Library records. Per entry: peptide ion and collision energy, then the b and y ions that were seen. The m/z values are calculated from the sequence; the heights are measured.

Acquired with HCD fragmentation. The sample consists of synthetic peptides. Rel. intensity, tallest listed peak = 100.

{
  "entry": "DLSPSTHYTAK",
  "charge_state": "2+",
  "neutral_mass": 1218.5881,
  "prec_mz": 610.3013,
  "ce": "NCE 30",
  "msms": {"147.113": [7, "y1"], "218.150": [6, "y2"], "229.118": [66, "b2"], "316.150": [23, "b3"], "319.198": [6, "y3"], "404.203": [5, "y7++"], "452.730": [100, "y8++"], "482.261": [10, "y4"], "496.246": [86, "y9++"], "552.788": [5, "y10++"], "619.320": [9, "y5"], "720.367": [11, "y6"], "738.342": [2, "b7"], "807.400": [19, "y7"], "901.405": [2, "b8"], "904.452": [96, "y8"], "991.484": [39, "y9"]}
}

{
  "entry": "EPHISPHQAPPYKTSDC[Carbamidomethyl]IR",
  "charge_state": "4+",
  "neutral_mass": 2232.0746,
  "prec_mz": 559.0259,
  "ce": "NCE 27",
  "msms": {"175.119": [4, "y1"], "227.103": [2, "b2"], "288.203": [4, "y2"], "325.650": [2, "y5++"], "364.162": [3, "b3"], "365.517": [2, "b10+++"], "376.174": [9, "y6++"], "399.698": [6, "b7++"], "412.873": [13, "y10+++"], "440.221": [8, "y7++"], "448.234": [14, "y3"], "452.223": [6, "b12+++"], "463.728": [34, "b8++"], "477.246": [1, "b4"], "479.238": [1, "y12+++"], "499.246": [7, "b9++"], "521.753": [1, "y8++"], "524.924": [13, "y13+++"], "528.604": [2, "b14+++"], "547.773": [19, "b10++"], "557.275": [12, "y14+++"], "557.614": [12, "b15+++"], "563.261": [13, "y4"], "564.278": [4, "b5"], "570.279": [15, "y9++"], "586.286": [20, "y15+++"], "596.299": [8, "b11++"], "618.806": [100, "y10++"], "623.981": [17, "y16+++"], "650.293": [35, "y5"], "654.324": [33, "y11++"], "661.330": [1, "b6"], "669.667": [17, "y17+++"], "677.831": [5, "b12++"], "718.354": [15, "y12++"], "751.340": [54, "y6"], "786.883": [3, "y13++"], "798.389": [2, "b7"], "835.409": [3, "y14++"], "835.918": [2, "b15++"], "878.925": [3, "y15++"], "879.435": [11, "y7"], "926.448": [1, "b8"], "997.485": [2, "b9"], "1042.499": [12, "y8"], "1139.551": [4, "y9"], "1236.604": [2, "y10"]}
}

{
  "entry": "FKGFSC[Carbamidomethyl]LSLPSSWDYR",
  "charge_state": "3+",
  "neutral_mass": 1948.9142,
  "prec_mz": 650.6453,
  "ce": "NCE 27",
  "msms": {"175.119": [2, "y1"], "276.171": [3, "b2"], "338.182": [22, "y2"], "364.165": [2, "b6++"], "420.707": [2, "b7++"], "453.209": [4, "y3"], "455.706": [68, "y7++"], "464.223": [7, "b8++"], "512.248": [5, "y8++"], "520.765": [2, "b9++"], "567.293": [2, "b5"], "639.289": [6, "y4"], "726.321": [13, "y5"], "727.323": [9, "b6"], "813.353": [18, "y6"], "840.407": [6, "b7"], "910.405": [100, "y7"], "927.439": [19, "b8"], "1023.489": [6, "y8"], "1040.523": [22, "b9"], "1110.521": [5, "y9"]}
}

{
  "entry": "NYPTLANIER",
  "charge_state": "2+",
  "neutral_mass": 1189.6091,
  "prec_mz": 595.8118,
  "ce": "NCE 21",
  "msms": {"278.114": [23, "b2"], "375.166": [2, "b3"], "457.259": [100, "y8++"], "531.289": [2, "y4"], "538.790": [5, "y9++"], "602.326": [6, "y5"], "715.410": [3, "y6"], "816.457": [3, "y7"], "913.510": [55, "y8"]}
}

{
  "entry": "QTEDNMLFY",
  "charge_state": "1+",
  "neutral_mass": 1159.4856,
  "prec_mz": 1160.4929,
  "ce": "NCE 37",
  "msms": {"182.081": [8, "y1"], "230.114": [82, "b2"], "329.150": [32, "y2"], "474.183": [100, "b4"], "588.226": [53, "b5"], "719.266": [16, "b6"], "832.351": [11, "b7"]}
}

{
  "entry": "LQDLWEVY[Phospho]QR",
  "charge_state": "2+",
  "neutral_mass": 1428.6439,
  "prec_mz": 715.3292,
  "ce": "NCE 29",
  "msms": {"175.119": [8, "y1"], "242.150": [39, "b2"], "303.178": [4, "y2"], "357.177": [55, "b3"], "470.261": [13, "b4"], "480.702": [3, "y6++"], "546.207": [34, "y3"], "645.276": [33, "y4"], "656.340": [4, "b5"], "774.318": [32, "y5"], "960.398": [97, "y6"], "1073.482": [28, "y7"], "1188.509": [100, "y8"]}
}

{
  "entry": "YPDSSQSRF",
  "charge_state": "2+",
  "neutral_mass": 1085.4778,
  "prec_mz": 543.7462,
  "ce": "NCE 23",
  "msms": {"166.086": [2, "y1"], "261.123": [11, "b2"], "376.150": [6, "b3"], "409.219": [3, "y3"], "413.688": [2, "y7++"], "461.207": [9, "b8++"], "462.215": [100, "y8++"], "463.182": [4, "b4"], "537.278": [5, "y4"], "550.214": [2, "b5"], "624.310": [7, "y5"], "678.273": [1, "b6"], "711.342": [10, "y6"], "826.369": [32, "y7"], "923.422": [15, "y8"]}
}

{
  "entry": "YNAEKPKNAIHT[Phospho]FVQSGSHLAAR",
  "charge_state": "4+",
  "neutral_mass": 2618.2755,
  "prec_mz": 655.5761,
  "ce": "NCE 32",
  "msms": {"175.119": [53, "y1"], "278.114": [100, "b2"], "284.172": [44, "y5++"], "317.193": [60, "y3"], "349.151": [41, "b3"], "356.198": [13, "y7++"], "399.714": [15, "y8++"], "430.277": [67, "y4"], "463.744": [21, "y9++"], "478.193": [33, "b4"], "497.568": [50, "y13+++"], "513.278": [22, "y10++"], "532.252": [14, "b13+++"], "567.336": [38, "y5"], "586.812": [42, "y11++"], "633.833": [32, "b11++"], "654.368": [24, "y6"], "672.005": [44, "y18+++"], "677.319": [21, "y12++"], "711.390": [44, "y7"], "714.704": [18, "y19+++"], "745.849": [36, "y13++"], "781.397": [27, "y21+++"], "798.422": [87, "y8"], "926.480": [69, "y9"], "1007.505": [20, "y18++"], "1129.600": [24, "b10"], "1172.617": [18, "y11"]}
}

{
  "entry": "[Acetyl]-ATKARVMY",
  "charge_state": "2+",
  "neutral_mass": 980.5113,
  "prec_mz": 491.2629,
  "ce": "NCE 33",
  "msms": {"182.081": [21, "y1"], "215.103": [5, "b2"], "285.672": [18, "b5++"], "313.122": [7, "y2"], "335.206": [10, "b6++"], "384.215": [19, "y6++"], "400.726": [10, "b7++"], "414.235": [2, "b4"], "434.739": [25, "y7++"], "568.291": [12, "y4"], "570.336": [9, "b5"], "639.328": [100, "y5"], "669.404": [8, "b6"], "767.423": [36, "y6"], "800.445": [8, "b7"], "868.471": [16, "y7"]}
}

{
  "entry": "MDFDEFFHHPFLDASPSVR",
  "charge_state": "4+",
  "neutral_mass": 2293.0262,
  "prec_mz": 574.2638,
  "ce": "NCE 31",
  "msms": {"175.119": [8, "y1"], "229.640": [37, "y4++"], "247.075": [15, "b2"], "273.156": [4, "y5++"], "274.187": [4, "y2"], "361.219": [25, "y3"], "394.143": [2, "b3"], "458.272": [100, "y4"], "509.170": [3, "b4"], "544.790": [2, "y10++"], "545.304": [19, "y5"], "560.238": [2, "b13+++"], "603.737": [3, "b9++"], "613.320": [2, "y11++"], "616.341": [15, "y6"], "638.213": [2, "b5"], "652.264": [2, "b10++"], "681.849": [2, "y12++"], "683.327": [2, "y17+++"], "721.669": [2, "y18+++"], "725.798": [8, "b11++"], "731.368": [17, "y7"], "755.383": [2, "y13++"], "782.340": [3, "b12++"], "828.918": [3, "y14++"], "839.853": [32, "b13++"], "844.452": [7, "y8"], "875.372": [9, "b14++"], "893.439": [2, "y15++"], "950.952": [4, "y16++"], "991.521": [2, "y9"], "1069.408": [3, "b8"], "1088.573": [9, "y10"], "1206.467": [6, "b9"]}
}

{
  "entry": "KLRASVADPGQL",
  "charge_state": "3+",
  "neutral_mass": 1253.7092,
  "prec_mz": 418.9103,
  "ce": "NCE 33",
  "msms": {"132.102": [34, "y1"], "260.160": [1, "y2"], "328.216": [3, "b6++"], "363.735": [8, "b7++"], "421.248": [100, "b8++"], "469.775": [5, "b9++"], "498.285": [17, "b10++"], "562.315": [4, "b11++"], "655.425": [3, "b6"], "726.462": [6, "b7"], "841.489": [33, "b8"], "995.563": [3, "b10"]}
}